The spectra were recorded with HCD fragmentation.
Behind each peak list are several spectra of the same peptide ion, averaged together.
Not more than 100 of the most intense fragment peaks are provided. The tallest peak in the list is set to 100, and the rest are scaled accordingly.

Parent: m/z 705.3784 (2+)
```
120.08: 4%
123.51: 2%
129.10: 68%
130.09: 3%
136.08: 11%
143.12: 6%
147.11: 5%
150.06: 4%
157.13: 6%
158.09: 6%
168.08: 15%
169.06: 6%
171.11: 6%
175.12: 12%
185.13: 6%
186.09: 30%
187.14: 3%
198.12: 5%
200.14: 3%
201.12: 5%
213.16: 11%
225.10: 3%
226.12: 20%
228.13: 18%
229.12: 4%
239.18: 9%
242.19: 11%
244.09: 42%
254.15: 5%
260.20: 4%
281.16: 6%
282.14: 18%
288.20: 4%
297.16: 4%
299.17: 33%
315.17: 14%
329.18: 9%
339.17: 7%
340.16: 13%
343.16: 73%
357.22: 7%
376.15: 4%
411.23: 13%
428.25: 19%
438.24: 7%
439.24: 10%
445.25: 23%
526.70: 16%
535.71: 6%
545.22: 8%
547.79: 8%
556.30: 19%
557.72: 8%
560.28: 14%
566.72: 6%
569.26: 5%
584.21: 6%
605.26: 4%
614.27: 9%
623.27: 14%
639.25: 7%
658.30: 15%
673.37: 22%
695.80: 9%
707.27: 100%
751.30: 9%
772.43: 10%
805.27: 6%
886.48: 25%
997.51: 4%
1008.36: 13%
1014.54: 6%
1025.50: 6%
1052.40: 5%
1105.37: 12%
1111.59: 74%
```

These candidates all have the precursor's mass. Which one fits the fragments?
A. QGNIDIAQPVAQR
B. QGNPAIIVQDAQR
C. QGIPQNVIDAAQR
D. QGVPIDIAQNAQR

Answer: C

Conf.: very strong
Ion assignments: a2 = 158.09 | b2-H2O = 168.08 | b2-NH3 = 169.06 | y1 = 175.12 | b2 = 186.09 | b3-H2O = 281.16 | b3-NH3 = 282.14 | b3 = 299.17 | internal PQN = 340.16 | internal PQNV = 439.24 | y4 = 445.25 | y10-NH3^2+ = 547.79 | y10^2+ = 556.30 | y5 = 560.28 | y6 = 673.37 | y7 = 772.43 | y8 = 886.48 | y9-NH3 = 997.51 | y9 = 1014.54 | y10 = 1111.59